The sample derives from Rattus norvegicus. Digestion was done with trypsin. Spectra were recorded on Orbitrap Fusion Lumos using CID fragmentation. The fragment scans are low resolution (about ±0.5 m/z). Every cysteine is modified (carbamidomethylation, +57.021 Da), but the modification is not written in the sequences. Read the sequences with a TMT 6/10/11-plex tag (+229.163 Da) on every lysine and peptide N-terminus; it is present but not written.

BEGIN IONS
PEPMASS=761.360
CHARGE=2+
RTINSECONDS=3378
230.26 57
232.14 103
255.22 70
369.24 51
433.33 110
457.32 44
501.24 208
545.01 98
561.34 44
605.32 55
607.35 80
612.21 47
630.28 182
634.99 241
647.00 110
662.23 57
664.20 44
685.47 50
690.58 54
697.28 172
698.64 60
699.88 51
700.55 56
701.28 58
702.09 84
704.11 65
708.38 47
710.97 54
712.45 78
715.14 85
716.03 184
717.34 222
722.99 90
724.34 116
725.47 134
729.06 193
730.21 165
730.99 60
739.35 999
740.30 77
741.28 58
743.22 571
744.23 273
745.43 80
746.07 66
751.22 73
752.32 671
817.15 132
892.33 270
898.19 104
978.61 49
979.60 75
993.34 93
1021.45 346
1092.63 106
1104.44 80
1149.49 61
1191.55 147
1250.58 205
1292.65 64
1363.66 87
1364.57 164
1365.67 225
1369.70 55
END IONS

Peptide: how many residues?
12 residues in total.

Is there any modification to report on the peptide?
No, none to report.

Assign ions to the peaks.
  501.24 y5
  630.28 y6 +E
  1104.44 y10
  1191.55 y11 +S
  892.33 b6
  1021.45 b7 +E
  1092.63 b8 +A
  1149.49 b9 +G
  1250.58 b10 +T
  255.22 y2-NH3
  612.21 y6-H2O
  457.32 b3-H2O
  607.35 a4
  993.34 a7
  752.32 p-H2O²⁺

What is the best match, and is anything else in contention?
TSGCQEEAGTPR
Confidence in the match: high
Runners-up: none